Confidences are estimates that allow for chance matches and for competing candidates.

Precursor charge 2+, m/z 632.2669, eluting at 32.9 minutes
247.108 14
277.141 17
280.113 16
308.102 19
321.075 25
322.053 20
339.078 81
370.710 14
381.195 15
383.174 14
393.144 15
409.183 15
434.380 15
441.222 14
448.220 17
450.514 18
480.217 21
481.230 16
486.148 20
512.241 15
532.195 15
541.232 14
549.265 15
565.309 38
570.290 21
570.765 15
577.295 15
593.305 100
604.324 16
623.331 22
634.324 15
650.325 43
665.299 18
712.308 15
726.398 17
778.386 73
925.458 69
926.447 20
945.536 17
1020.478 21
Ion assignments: 339.08 (y2), 409.18 (b4), 480.22 (b5), 486.15 (y3), 565.31 (a6), 593.31 (b6), 650.33 (b7), 778.39 (b8), 925.46 (b9)
Shortlist:
- AAHEALGQFC(+57.02)C(+57.02) (very high)
PTMs: carbamidomethylation on C10 and carbamidomethylation on C11
Molecular formula: C52H78N16O17S2
Precursor error: +1.6 ppm
Share of listed intensity explained: 47%
Backbone bonds with an ion: 6 of 10
From protein: Importin-4 (IPO4, Q8TEX9)
Residues: 716-726
Organism: Homo sapiens
Observed mass: 1262.519 Da
Stretches of unproven order: A1-E4

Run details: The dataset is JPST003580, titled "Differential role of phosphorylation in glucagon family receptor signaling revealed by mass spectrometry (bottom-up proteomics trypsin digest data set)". This sample is of Homo sapiens origin. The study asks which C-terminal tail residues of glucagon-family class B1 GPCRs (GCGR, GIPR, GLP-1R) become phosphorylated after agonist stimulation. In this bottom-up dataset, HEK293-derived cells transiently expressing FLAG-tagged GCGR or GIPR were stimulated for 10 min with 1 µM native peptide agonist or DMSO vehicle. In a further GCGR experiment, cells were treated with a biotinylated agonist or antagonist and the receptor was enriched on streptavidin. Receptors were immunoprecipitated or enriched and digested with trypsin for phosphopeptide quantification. The sample: strain: FreeStyle 293-F; material: cells; treatment: glucagon (1-29); dose: 1 µM; time: 10 min. Proteolytic enzyme: trypsin.